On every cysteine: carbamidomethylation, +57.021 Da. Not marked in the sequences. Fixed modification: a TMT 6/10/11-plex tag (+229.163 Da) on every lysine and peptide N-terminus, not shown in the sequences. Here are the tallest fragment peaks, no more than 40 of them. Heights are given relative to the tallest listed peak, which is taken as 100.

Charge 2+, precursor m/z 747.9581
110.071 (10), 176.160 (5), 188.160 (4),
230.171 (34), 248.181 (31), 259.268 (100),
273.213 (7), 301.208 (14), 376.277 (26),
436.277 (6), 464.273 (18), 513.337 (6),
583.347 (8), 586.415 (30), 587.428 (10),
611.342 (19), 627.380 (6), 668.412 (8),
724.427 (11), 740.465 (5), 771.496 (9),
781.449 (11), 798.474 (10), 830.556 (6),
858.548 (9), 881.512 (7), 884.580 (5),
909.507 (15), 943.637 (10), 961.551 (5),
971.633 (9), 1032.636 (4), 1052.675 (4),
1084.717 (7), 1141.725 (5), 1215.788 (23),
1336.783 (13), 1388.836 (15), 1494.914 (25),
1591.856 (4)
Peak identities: 376.277 y1 +K; 586.415 y3 +PI; 771.496 y5 +GQ; 884.580 y6 +L; 301.208 b1 +A; 464.273 b2 +Y; 611.342 b3 +F; 724.427 b4 +L; 781.449 b5 +G; 909.507 b6 +Q; 273.213 a1; 436.277 a2; 583.347 a3; 881.512 a6; 1494.914 prec; 230.171 intact tag
Proposed sequence: AYFLGQPIK (0.99)
Calculated monoisotopic mass: 1493.9012 Da
Mass error: +0.3 ppm
Bond coverage: 7 of 8
Protein: UPF0053 protein YugS (yugS, O05241)
Order taken from the database: P7-I8

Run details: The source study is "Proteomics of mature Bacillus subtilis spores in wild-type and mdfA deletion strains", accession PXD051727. The sample is from Bacillus subtilis PY79. Proteins were proteolysed with trypsin. Instrument for these spectra: Orbitrap Fusion.